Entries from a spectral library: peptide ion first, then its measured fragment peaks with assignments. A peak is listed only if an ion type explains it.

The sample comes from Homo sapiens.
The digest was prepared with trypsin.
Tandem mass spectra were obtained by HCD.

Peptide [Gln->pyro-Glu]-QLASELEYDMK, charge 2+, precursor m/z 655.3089
BEGIN PEAKS
[1085.487,3] (y9)
[1014.451,36] (y8)
[996.434,3] (y8-18)
[927.421,35] (y7)
[909.402,13] (y7-18)
[798.375,100] (y6)
[685.290,66] (y5)
[667.274,13] (y5-18)
[607.317,3] (b6-18)
[556.248,54] (y4)
[521.228,11] (internal LEYD)
[512.240,16] (b5)
[494.229,36] (b5-18)
[459.214,3] (internal SELE)
[393.183,28] (y3)
[383.196,20] (b4)
[365.184,32] (b4-18)
[355.199,9] (a4)
[330.169,10] (internal SEL)
[296.163,33] (b3)
[288.121,8] (internal ASE)
[279.100,3] (internal YD)
[278.155,48] (y2)
[270.110,12] (internal ASE-18)
[268.168,13] (a3)
[243.136,13] (internal EL)
[225.125,11] (b2)
[217.084,25] (internal SE)
[215.141,3] (internal EL-28)
[199.073,55] (internal SE-18)
[197.130,22] (a2)
[189.089,8] (internal SE-28)
[159.078,8] (internal AS)
[147.114,18] (y1)
[141.067,12] (internal AS-18)
[136.077,7] (imm Y)
[131.083,14] (internal AS-28)
[130.087,3] (y1-17)
[129.103,11] (y1-18)
END PEAKS
Estimated confidence: very high

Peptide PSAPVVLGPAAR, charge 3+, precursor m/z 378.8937
BEGIN PEAKS
[584.355,47] (y6)
[551.321,33] (b6)
[533.312,21] (b6-18)
[523.328,6] (a6)
[471.270,100] (y5)
[454.247,7] (y5-17)
[452.253,50] (b5)
[434.243,12] (b5-18)
[424.258,20] (a5)
[414.248,45] (y4)
[397.224,6] (y4-17)
[367.236,3] (internal APVV)
[353.183,15] (b4)
[317.195,27] (y3)
[297.158,3] (internal GPAA)
[296.198,14] (internal PVV)
[268.168,4] (internal APV)
[256.130,25] (b3)
[246.158,4] (y2)
[238.120,17] (b3-18)
[236.139,5] (y5^2)
[229.130,3] (y2-17)
[226.120,4] (internal GPA)
[207.628,32] (y4^2)
[197.129,25] (internal PV)
[185.092,5] (b2)
[175.120,20] (y1)
[169.135,16] (internal PV-28)
[169.098,6] (internal AP)
[167.082,5] (b2-18)
[158.093,3] (y1-17)
[155.083,5] (internal GP)
[141.103,3] (internal AP-28)
[127.088,3] (internal GP-28)
END PEAKS
Estimated confidence: very high

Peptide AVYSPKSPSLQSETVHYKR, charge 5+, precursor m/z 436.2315
BEGIN PEAKS
[917.472,27] (b9)
[899.456,25] (b9-18)
[803.453,21] (y6)
[757.886,11] (y13-17^2)
[733.378,19] (b7)
[729.354,18] (b14-18^2)
[714.372,6] (y12-17^2)
[702.407,20] (y5)
[603.336,56] (y4)
[586.312,11] (y15^3)
[574.300,14] (y9^2)
[565.784,69] (y9-17^2)
[565.290,15] (y9-18^2)
[510.267,100] (y8^2)
[501.258,10] (y8-18^2)
[497.269,14] (internal PKSPS)
[466.749,5] (y7^2)
[466.277,29] (y3)
[457.745,16] (y7-18^2)
[450.238,5] (b9-18^2)
[402.227,25] (y6^2)
[318.128,6] (internal SET)
[313.185,11] (internal SPK)
[303.213,10] (y2)
[302.170,22] (y4^2)
[300.118,11] (internal SET-18)
[251.103,24] (internal YS)
[242.150,5] (internal LQ)
[226.154,14] (internal PK)
[223.108,30] (internal YS-28)
[217.081,12] (internal SE)
[201.123,14] (internal SL)
[189.086,12] (internal SE-28)
[183.113,5] (internal SL-18)
[175.119,31] (y1)
[173.129,6] (internal SL-28)
[171.113,37] (b2)
[143.118,79] (a2)
[136.076,66] (imm Y)
[110.071,13] (imm H)
END PEAKS
Estimated confidence: very high